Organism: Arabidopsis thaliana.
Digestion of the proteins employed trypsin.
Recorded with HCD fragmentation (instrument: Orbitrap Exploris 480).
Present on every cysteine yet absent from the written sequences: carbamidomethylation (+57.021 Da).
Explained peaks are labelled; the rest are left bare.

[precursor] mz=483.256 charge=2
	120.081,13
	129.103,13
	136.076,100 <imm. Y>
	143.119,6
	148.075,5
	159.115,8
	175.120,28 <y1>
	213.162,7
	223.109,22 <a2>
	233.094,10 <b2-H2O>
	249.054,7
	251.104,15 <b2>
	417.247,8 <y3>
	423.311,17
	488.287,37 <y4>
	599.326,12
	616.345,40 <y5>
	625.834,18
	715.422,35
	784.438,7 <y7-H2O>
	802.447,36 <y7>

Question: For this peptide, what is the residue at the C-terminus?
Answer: The residue is arginine (R).

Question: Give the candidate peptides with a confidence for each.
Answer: YSVQALER 99%

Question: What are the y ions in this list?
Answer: y1, y3, y4, y5 and y7.